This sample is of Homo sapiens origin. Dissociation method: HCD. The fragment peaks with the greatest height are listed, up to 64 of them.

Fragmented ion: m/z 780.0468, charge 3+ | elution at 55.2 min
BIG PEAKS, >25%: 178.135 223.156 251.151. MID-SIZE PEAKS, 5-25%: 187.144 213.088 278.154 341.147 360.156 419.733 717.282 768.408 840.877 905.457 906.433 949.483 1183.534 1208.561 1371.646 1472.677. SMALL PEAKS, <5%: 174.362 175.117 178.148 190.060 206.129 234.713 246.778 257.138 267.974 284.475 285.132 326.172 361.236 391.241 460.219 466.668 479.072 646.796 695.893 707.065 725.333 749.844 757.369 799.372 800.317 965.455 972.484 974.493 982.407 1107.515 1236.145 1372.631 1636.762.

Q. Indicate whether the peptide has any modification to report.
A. No reportable modification.

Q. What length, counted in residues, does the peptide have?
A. The peptide is 19 residues long.

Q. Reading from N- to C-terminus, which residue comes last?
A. Residue: lysine (K).

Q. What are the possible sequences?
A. {"HIKPDQFTYTSDHFETIMK": 0.99}

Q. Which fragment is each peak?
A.
278.154: y2
391.241: y3
768.408: y6
905.457: y7
1107.515: y9
1208.561: y10
1371.646: y11
1472.677: y12
251.151: b2
361.236: b3-H2O
949.483: b8-H2O
965.455: b16-H2O^2+
223.156: a2
213.088: internal PD
341.147: internal PDQ

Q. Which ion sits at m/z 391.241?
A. m/z: 391.241 | Ion: y3 | Description: the last 3 residues (IMK), charge 1+

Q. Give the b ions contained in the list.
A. b2.